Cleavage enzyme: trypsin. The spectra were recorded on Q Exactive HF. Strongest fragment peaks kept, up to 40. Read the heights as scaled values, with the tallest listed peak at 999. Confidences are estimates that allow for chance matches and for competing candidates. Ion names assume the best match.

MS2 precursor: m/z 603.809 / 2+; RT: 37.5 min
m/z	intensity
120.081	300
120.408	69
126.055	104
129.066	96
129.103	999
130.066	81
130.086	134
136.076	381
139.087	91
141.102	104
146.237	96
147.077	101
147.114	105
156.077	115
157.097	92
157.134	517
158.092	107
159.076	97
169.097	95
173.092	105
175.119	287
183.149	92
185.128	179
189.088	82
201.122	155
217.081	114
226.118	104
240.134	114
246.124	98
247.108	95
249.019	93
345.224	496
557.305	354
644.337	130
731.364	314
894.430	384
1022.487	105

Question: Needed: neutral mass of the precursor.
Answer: The neutral mass is 1205.603 Da, from (m/z − 1.00728) × 2.

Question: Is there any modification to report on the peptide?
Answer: No modifications to list.

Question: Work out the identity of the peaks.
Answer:
175.119	y1
345.224	y3
557.305	y5
644.337	y6
731.364	y7
894.430	y8
1022.487	y9
185.128	b2
158.092	y1-NH3
157.134	a2
136.076	imm(Y)

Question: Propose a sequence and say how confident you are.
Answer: AIQYSSPDGIR
Probability: 99%
Not ruled out: none

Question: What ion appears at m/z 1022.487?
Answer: Peak at m/z 1022.487, assigned y9: the last 9 residues (QYSSPDGIR), charge 1+.

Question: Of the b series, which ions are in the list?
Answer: b2.